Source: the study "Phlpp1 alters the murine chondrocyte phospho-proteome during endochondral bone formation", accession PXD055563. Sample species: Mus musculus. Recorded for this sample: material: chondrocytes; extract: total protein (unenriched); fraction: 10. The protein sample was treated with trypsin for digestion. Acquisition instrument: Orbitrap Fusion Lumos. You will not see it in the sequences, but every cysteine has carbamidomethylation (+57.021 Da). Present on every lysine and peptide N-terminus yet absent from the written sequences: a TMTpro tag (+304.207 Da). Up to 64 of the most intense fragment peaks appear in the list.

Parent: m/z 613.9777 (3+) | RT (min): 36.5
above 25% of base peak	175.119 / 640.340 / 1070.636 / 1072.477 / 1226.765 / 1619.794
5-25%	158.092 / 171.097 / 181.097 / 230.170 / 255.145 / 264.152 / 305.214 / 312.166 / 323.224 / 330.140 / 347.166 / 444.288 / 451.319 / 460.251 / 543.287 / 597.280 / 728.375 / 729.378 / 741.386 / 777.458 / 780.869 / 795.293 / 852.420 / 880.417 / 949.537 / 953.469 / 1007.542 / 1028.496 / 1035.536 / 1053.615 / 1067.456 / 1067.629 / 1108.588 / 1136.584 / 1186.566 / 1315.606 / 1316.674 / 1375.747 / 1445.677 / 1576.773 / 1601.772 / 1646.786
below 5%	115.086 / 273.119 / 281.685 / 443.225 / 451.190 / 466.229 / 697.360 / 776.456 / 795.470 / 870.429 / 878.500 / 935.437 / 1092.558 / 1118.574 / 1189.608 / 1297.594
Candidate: REGTGTETPM[+15.9949]IGDR
Conf.: 0.90
Other candidates: none
Matched intensity: 36%
Bonds covered: 6 of 13
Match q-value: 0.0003
Protein: Peptidyl-prolyl cis-trans isomerase FKBP4 (Fkbp4, P30416)
Location: 39-52
Marked peaks: 158.092 y1-NH3; 175.119 y1; 273.119 y2-NH3; 305.214 tag ion; 330.140 y3-NH3; 347.166 y3; 443.225 y4-NH3; 460.251 y4; 543.287 y5-CH4SO; 597.280 y11^2+; 640.340 y6-CH4SO; 741.386 y7-CH4SO; 870.429 y8-CH4SO; 1007.542 a7; 1028.496 y10-CH4SO; 1035.536 b7; 1108.588 a8; 1118.574 b8-H2O; 1136.584 b8; 1186.566 y12-CH4SO; 1315.606 y13-CH4SO; 1316.674 b10-CH4SO